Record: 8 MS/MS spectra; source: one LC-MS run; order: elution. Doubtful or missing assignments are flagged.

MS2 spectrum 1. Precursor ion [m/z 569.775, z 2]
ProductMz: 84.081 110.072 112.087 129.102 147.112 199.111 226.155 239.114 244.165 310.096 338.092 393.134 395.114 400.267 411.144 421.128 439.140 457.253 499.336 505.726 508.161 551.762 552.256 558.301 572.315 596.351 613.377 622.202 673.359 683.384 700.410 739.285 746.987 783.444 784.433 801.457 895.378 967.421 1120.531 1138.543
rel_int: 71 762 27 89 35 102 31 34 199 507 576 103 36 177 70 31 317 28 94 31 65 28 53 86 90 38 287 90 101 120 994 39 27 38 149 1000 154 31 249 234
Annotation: y7 = 801.457; y6 = 700.410; Imm-H = 110.072; b3 = 338.092; a3 = 310.096; b4 = 439.140; y5 = 613.377; prec = 1138.543; y2 = 244.165; y3 = 400.267; b8 = 895.378; y7-NH3 = 784.433; y6-NH3 = 683.384; y4 = 499.336; b6-H2O = 622.202; y1-H2O = 129.102; Imm-K-NH3 = 84.081; a4 = 411.144; b5-H2O = 508.161; b7 = 739.285; y7-H2O = 783.444; y5-NH3 = 596.351; y1 = 147.112; HT internal = 239.114; y2-H2O = 226.155; b4-H2O = 421.128; SNVR internal = 457.253; Imm-R-NH3 = 112.087
Candidates, best first:
1. C(+39.99)GHTSNVRPK, 0.70

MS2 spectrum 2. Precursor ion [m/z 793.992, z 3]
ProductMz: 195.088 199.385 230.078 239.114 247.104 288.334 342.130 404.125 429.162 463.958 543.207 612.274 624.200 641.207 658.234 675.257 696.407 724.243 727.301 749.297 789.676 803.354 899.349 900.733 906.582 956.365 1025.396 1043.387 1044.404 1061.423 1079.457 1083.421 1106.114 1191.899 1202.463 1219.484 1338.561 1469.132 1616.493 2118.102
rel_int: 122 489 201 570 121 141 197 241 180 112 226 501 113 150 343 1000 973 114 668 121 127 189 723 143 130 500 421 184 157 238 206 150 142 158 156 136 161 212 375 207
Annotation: y6 = 675.257; b9 = 899.349; b7 = 727.301; b2 = 239.114; b6 = 612.274; b10 = 956.365; b11-H2O = 1025.396; y6-NH3 = 658.234; y10-NH3 = 1061.423; PEDSN internal = 543.207; y2-NH3 = 230.078; PED internal = 342.130; y7 = 803.354; PEDS internal = 429.162; y12-NH3 = 1219.484; y2 = 247.104
Candidates, best first:
1. HTSTGQN(+0.98)GDGSTGTGSMKPEDSNN, 0.90

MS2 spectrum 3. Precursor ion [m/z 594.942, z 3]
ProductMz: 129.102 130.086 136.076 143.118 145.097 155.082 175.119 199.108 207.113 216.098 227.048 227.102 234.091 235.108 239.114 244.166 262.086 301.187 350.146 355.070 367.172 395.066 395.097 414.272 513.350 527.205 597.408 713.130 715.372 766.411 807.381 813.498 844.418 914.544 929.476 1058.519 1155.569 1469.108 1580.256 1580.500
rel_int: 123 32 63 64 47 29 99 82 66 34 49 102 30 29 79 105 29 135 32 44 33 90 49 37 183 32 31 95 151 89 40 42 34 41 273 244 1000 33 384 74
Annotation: y11 = 1155.569; y9 = 929.476; y10 = 1058.519; y3 = 301.187; y1-H2O = 129.102; y2 = 244.166; PE internal = 227.102; y8 = 766.411; PT internal = 199.108; TH internal = 239.114; Imm-Y = 136.076; y4 = 414.272; QTH internal = 367.172; y1-NH3 = 130.086; C(+57.02)QTH internal = 527.205; a2 = 234.091; GP internal = 155.082; b2 = 262.086
Candidates, best first:
1. TC(+57.02)QTHPEYN(-17.03)GPTLGPK, 0.70

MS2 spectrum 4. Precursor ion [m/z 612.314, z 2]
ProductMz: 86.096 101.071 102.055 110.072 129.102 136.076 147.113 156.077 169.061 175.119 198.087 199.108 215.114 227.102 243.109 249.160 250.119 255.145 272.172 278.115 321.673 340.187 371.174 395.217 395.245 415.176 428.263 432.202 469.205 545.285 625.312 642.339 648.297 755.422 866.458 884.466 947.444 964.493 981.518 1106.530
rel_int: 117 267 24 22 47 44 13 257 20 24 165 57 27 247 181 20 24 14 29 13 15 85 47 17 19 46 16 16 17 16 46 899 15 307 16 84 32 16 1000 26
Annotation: y8 = 981.518; y5 = 642.339; y6 = 755.422; a1 = 101.071; PE internal = 227.102; b2 = 243.109; Imm-L/I = 86.096; PEI internal = 340.187; y7 = 884.466; PE-CO internal = 199.108; PIC(+57.02) internal = 371.174; y3-NH3 = 415.176; y5-NH3 = 625.312; y2 = 272.172; a2 = 215.114; Imm-E = 102.055; y1 = 175.119; b4 = 469.205; y8-NH3 = 964.493; y7-H2O = 866.458; y4 = 545.285; y3 = 432.202; y5++ = 321.673; y2-NH3 = 255.145
Candidates, best first:
1. (+57.02)-ANPEIPIC(+57.02)PR, 0.75

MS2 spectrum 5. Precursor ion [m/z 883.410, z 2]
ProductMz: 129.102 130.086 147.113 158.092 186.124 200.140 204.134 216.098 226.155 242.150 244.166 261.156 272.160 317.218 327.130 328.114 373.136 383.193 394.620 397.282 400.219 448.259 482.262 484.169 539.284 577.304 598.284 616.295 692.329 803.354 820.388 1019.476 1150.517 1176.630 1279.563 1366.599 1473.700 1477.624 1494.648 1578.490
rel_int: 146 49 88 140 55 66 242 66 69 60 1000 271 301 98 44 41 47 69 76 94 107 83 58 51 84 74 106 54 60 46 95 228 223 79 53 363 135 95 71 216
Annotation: a2 = 244.166; y12 = 1366.599; b2 = 272.160; y2 = 204.134; y9 = 1019.476; y10 = 1150.517; y1-H2O = 129.102; b3 = 400.219; b5-H2O = 598.284; y3 = 317.218; y13-NH3 = 1477.624; y7 = 820.388; y1 = 147.113; y4 = 448.259; y5 = 577.304; y13 = 1494.648; b3-NH3 = 383.193; QS internal = 216.098; LQ internal = 242.150; y6 = 692.329; y2-H2O = 186.124; b5 = 616.295; y11 = 1279.563; y1-NH3 = 130.086; QDE internal = 373.136; y7-NH3 = 803.354
Candidates, best first:
1. (+57.02)-TLQSEMAQQDEMIGK, 0.45

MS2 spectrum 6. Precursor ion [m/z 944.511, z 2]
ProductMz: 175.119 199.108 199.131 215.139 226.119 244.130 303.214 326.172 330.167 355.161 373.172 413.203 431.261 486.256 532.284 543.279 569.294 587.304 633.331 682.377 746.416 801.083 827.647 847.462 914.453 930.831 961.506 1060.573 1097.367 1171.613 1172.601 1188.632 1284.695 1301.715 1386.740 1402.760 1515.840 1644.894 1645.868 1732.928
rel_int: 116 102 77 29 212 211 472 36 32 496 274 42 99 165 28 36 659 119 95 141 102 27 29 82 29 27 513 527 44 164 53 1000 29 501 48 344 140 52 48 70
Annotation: y10 = 1188.632; b5-H2O = 569.294; y9 = 1060.573; y8 = 961.506; y11 = 1301.715; b3-H2O = 355.161; y2 = 303.214; y12 = 1402.760; b3 = 373.172; b2-H2O = 226.119; b2 = 244.130; b4 = 486.256; y10-NH3 = 1171.613; b6-H2O = 682.377; y13 = 1515.840; b5 = 587.304; y1 = 175.119; y6 = 746.416; y5 = 633.331; y7 = 847.462; y14 = 1644.894; SEL internal = 330.167; y11-NH3 = 1284.695; LT internal = 215.139; y4 = 532.284
Candidates, best first:
1. (+57.02)-VSELTIQVNTLTNDKR, 0.70

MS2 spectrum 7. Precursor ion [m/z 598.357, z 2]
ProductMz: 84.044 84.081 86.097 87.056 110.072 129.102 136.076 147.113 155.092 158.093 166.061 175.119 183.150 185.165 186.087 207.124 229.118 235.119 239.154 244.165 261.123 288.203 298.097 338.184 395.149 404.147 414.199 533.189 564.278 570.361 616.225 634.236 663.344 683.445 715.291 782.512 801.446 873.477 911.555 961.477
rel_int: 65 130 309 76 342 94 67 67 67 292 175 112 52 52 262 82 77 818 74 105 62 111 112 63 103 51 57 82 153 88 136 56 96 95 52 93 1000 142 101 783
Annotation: Imm-L/I = 86.097; a2 = 158.093; b2 = 186.087; Imm-K-NH3 = 84.081; y2 = 244.165; y8 = 911.555; y6 = 683.445; y1-H2O = 129.102; y7 = 782.512; y5 = 570.361; a1 = 87.056; y1 = 147.113; Imm-E-H2O = 84.044; b4 = 414.199
Candidates, best first:
1. (+57.02)-GAVEVIVLNPK, 0.70

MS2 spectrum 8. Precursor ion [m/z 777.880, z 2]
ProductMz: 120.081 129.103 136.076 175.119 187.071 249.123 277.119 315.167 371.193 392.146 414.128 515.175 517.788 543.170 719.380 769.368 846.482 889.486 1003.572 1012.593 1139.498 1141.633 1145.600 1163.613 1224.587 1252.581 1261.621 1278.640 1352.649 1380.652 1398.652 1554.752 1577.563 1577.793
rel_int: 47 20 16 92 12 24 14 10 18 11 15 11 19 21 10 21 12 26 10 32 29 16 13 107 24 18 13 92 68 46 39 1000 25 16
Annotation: prec = 1554.752; y10 = 1163.613; y11 = 1278.640; y1 = 175.119; a12 = 1352.649; Imm-F = 120.081; b12 = 1380.652; y9 = 1012.593; b10 = 1139.498; a11 = 1224.587; a2 = 249.123; prec-NH3++ = 769.368; b4 = 543.170; b11 = 1252.581; b2 = 277.119; y11-NH3 = 1261.621; y10-H2O = 1145.600; b3 = 392.146; a4 = 515.175
Candidates, best first:
1. FEDEQGLVAQLQR plus a sodium ion in place of a proton (+21.982 Da), site not determined, 0.90

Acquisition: Sample organism: Schistosoma mansoni. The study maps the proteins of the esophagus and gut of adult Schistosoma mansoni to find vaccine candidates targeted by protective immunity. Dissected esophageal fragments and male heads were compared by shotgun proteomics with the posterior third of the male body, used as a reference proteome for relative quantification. Experimental condition: material: esophageal fragment; time: adult, 45 days after mouse infection. The protease used was trypsin.